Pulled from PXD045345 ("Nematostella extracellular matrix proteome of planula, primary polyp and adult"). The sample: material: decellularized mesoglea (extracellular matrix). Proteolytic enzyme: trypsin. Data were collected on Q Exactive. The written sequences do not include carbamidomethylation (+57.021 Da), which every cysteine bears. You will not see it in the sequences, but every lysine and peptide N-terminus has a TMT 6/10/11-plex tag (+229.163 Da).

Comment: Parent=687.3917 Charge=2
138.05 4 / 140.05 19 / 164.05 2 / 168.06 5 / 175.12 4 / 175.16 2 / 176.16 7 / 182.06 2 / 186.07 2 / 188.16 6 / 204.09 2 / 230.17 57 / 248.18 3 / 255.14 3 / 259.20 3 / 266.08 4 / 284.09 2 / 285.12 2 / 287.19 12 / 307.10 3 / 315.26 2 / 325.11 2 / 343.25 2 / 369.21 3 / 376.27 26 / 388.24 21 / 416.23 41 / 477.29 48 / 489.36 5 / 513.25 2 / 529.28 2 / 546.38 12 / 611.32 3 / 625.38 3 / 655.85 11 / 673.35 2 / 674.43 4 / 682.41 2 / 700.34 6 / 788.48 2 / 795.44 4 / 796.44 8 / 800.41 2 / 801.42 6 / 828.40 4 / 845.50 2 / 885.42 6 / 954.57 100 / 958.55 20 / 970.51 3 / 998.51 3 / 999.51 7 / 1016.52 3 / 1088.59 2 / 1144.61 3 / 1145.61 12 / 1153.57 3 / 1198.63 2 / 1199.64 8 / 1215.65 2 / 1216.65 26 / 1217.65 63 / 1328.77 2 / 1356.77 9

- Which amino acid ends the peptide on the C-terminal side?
  Lysine [K].

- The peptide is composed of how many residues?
  The peptide is 9 residues long.

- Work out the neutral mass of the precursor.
  1372.769 Da, which is the difference m/z − 1.00728 multiplied by 2.

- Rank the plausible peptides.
  GEP(ox)GNQGLK
Confidence: probable, 90%

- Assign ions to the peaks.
  cleaved tag = 230.17; b2 = 416.23; y1 = 376.27; a2 = 388.24; y7 = 958.55; b1 = 287.19; y3 = 546.38; b5 = 700.34; b7 = 885.42; y2 = 489.36; y4 = 674.43; b6 = 828.40; b8 = 998.51; a1 = 259.20; a8 = 970.51; y6 = 845.50; y5 = 788.48; int(P(ox)GN) = 285.12; b3 = 529.28

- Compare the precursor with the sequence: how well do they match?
  The calculated m/z comes out at 687.3931, for an error of -2.0 ppm.

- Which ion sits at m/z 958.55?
  m/z 958.55 is assigned as y7, that is, the last 7 residues (PGNQGLK), charge 1+.

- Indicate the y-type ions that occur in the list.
  y1, y2, y3, y4, y5, y6 and y7.